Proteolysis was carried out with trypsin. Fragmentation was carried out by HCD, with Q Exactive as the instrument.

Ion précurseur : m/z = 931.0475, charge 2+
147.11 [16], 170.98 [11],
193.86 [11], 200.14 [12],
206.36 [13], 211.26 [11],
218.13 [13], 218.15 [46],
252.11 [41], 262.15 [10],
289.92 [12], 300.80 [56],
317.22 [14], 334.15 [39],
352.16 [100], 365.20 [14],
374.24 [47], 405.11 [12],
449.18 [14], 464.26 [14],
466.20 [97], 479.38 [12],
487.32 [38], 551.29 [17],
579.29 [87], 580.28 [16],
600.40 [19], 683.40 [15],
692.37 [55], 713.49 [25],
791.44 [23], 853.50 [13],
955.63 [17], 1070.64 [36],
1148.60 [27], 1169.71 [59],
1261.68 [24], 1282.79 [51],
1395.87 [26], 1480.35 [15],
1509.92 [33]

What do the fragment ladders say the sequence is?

Precursor m/z = 931.0475, charge = 2+, neutral mass = 1860.080 Da.

For the y series, read from the C-terminus and start from water plus a proton (19.018):
y1 147.11: +128.09 = K
y2 218.15: +71.04 = A
y3 317.22: +99.07 = V
y4 374.24: +57.02 = G
y5 487.32: +113.08 = L/I
y6 600.40: +113.08 = L/I
y7 713.49: +113.09 = L/I
y9 955.63: +242.14 = maybe E + L/I, or K + N; order not shown
y11 1169.71: +214.08 = maybe D + V; order not shown
y12 1282.79: +113.08 = L/I
y13 1395.87: +113.08 = L/I
y14 1509.92: +114.05 = N
From the last y ion to the intact peptide (MH+): 351.17 = a stretch that the mass alone does not identify

With a proton (1.007) as the starting point, the b ladder from the N-terminus reads:
b(n) 352.16: +351.15 = a stretch that the mass alone does not identify
b(n) 466.20: +114.04 = N
b(n) 579.29: +113.09 = L/I
b(n) 692.37: +113.08 = L/I
b(n) 791.44: +99.07 = V
b(n) 1148.60: +357.16 = a stretch that the mass alone does not identify
b(n) 1261.68: +113.08 = L/I

Joining the ladders at b 791.44 and y 955.63: 115.02 = D

Combined: [351.15]NLLVD[242.14]LLLGVAK. These steps give only the mass of each gap. L = Leu or Ile.

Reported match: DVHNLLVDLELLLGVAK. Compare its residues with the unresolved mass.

351.15 = DVH (calculated 351.154)
242.14 = LE (calculated 242.127)
Total: 1860.072 Da calculated, 1860.080 Da from the precursor.

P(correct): 0.99
Peak identities:
y1	147.11
y2-H2O	200.14
y2	218.15
int. HN	252.11
y3	317.22
b3-H2O	334.15
b3	352.16
int. HNL	365.20
y4	374.24
b4-NH3	449.18
int. VHNL	464.26
b4	466.20
y5	487.32
a5	551.29
b5	579.29
y6	600.40
b6	692.37
y7	713.49
b7	791.44
y9	955.63
y10	1070.64
b10	1148.60
y11	1169.71
b11	1261.68
y12	1282.79
y13	1395.87
y14	1509.92